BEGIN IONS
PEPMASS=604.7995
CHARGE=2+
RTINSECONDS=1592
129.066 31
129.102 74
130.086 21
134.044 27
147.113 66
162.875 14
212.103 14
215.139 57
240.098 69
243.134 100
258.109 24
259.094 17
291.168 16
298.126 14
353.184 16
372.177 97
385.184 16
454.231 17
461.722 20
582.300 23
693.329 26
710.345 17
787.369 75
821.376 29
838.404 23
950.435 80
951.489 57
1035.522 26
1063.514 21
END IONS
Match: EQLQQQYGSK
Confidence: almost certain
Chemical formula: C51H81N15O19 | Precursor error: +0.9 ppm | Explained intensity: 43% | Bonds covered: 6 of 9 | Species: Solanum lycopersicum | Order not fixed by the main ion series: E1-Q2, G8-S9
Peak labels: 147.113 y1 | 291.168 y3 | 454.231 y4 | 710.345 y6 | 838.404 y7 | 951.489 y8 | 258.109 b2 | 129.102 y1-H2O | 130.086 y1-NH3 | 693.329 y6-NH3 | 821.376 y7-NH3 | 240.098 b2-H2O | 353.184 b3-H2O | 385.184 int. QQQ

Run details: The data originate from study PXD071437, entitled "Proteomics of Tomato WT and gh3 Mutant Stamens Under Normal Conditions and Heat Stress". In terms of species, the sample is from Solanum lycopersicum. Sample details: strain: Micro-Tom; material: stamens from 10 mm floral buds. Proteins were subjected to digestion with trypsin. MS instrument: Q Exactive.